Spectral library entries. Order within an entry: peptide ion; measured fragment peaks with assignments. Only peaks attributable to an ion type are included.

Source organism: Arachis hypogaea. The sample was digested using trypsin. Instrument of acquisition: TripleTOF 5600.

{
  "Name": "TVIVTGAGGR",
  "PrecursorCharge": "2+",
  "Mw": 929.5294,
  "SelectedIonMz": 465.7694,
  "mass_to_charge": [173.128,730.417,518.265,617.340,201.122,417.218,272.136,175.117,501.245,158.090,289.164,159.075,296.192,215.113,599.325,600.309,360.202],
  "abundance": [999,792,536,530,507,197,99,88,81,63,50,44,42,41,38,35,31],
  "ion": ["a2","y8","y6","y7","b2","y5","y3-NH3","y1","y6-NH3","y1-NH3","y3","int. TG","b3-H2O","y2-NH3","y7-H2O","y7-NH3","y4"]
}
Match confidence: high, 95%

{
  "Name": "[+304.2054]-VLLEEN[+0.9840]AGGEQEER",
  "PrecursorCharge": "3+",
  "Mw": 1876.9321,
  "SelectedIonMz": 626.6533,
  "mass_to_charge": [404.281,517.358,804.345,175.118,747.322,305.211,561.252,875.380,544.238,304.160,990.413,759.493,102.054,1003.553,433.202,158.091,888.535,602.450],
  "abundance": [999,646,411,323,267,258,206,178,150,147,146,139,129,119,101,92,90,82],
  "ion": ["b1","b2","y7","y1","y6","cleaved tag","y4","y8","y4-NH3","y2","y9","b4","immonium E","b6","y3","y1-NH3","b5","a3"]
}
Match confidence: very high, 98%

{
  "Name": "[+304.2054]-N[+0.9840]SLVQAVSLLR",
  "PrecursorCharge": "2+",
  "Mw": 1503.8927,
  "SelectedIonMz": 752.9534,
  "mass_to_charge": [1504.898,420.236,1200.679,1085.663,175.118,918.520,620.344,885.548,719.411,786.472,847.484,998.635,471.296],
  "abundance": [999,276,229,151,74,35,25,24,23,22,20,18,16],
  "ion": ["precursor","b1","b9-NH3","y10","y1","b6","b3","y8","b4","y7","b5","y9","y4-NH3"]
}
Match confidence: very high, 99%

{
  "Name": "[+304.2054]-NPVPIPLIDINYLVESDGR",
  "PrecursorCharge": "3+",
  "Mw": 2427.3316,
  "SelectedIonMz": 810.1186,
  "mass_to_charge": [419.253,825.505,232.138,439.253,183.146,211.143,775.391,516.304,1052.483,662.305,587.379,434.199,563.235,938.454,797.515,136.073,615.375,391.195,201.122,1280.604,175.117,1165.571,229.118,324.229,391.256,1393.694,343.161,215.112,1035.651,305.209,1263.762,250.116,158.091,712.425,278.110],
  "abundance": [999,391,341,316,268,251,164,131,131,126,115,107,99,83,82,82,73,70,62,55,55,54,53,46,46,45,45,44,42,41,38,37,36,34,32],
  "ion": ["b1","b5","y2","int. PLID","int. PI-CO","int. PI","y7","b2","y9","y6","a3","y4","y5","y8","a5","immonium Y","b3","int. INY","int. ID-CO","y11","y1","y10","int. ID","int. IPL","a1","y12","int. DIN","y2-NH3","b7","cleaved tag","b9","int. NY-CO","y1-NH3","b4","int. NY"]
}
Match confidence: very high, 99%